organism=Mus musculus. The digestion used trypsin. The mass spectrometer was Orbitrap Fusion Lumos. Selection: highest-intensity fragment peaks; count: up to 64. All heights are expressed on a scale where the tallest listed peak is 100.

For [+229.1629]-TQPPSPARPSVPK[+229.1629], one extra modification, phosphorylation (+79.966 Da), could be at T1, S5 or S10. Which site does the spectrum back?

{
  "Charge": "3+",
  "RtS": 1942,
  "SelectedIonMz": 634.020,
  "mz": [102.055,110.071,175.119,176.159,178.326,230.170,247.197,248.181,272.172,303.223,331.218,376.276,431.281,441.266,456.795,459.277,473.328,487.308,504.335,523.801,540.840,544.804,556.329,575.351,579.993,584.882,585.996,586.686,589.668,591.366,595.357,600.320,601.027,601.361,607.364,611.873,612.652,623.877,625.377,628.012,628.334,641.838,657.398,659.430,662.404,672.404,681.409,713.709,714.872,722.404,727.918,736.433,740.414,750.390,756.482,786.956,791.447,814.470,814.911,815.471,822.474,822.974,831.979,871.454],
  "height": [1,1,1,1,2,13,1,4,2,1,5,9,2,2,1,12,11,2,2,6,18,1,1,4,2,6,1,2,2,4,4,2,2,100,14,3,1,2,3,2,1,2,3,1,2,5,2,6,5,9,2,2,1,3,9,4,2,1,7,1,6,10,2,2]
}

The ions b1 at 331.218, b2 at 459.277 and b3 at 556.329 fit S5 and not T1. Placement on S5 fits y6^2 at 456.795, y8^2 at 540.840 and y5 at 756.482; placement on S10 does not. The peptide is [+229.1629]-TQPPS[+79.9663]PARPSVPK[+229.1629]; the site is S5.

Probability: 0.99
Interpreted peaks: cleaved tag at 230.170, a1 at 303.223, b1 at 331.218, y1 at 376.276, a2 at 431.281, b2-H2O at 441.266, y6^2 at 456.795, b2 at 459.277, y2 at 473.328, b8-H3PO4^2 at 523.801, y8^2 at 540.840, b3 at 556.329, y9-H3PO4^2 at 575.351, p-H3PO4^3 at 601.361, y10-H3PO4^2 at 623.877, p-H2O^3 at 628.012, y4 at 659.430, y11-H3PO4^2 at 672.404, b5-H3PO4 at 722.404, y12-H3PO4^2 at 736.433, y5 at 756.482